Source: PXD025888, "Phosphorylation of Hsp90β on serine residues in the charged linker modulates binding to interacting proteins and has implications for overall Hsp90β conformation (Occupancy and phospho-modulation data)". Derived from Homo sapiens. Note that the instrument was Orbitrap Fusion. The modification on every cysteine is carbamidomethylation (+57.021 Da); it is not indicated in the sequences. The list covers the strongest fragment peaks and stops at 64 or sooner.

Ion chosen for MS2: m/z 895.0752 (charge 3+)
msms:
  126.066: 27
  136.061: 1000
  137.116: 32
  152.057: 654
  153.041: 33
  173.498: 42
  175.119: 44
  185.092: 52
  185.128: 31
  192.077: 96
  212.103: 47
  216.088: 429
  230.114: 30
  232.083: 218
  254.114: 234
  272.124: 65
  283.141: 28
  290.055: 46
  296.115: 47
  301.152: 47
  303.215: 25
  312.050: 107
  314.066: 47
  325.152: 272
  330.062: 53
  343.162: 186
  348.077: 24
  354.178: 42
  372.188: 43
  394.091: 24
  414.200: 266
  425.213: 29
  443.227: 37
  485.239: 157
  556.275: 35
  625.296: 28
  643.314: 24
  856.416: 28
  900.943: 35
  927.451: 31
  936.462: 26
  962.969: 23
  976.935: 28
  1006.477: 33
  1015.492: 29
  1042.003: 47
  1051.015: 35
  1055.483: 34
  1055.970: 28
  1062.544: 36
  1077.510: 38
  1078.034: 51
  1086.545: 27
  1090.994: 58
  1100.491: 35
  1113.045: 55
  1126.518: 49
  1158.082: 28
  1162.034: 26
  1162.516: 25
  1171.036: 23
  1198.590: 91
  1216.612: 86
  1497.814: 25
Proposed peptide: no peptide assigned
Neutral mass: 2682.204 Da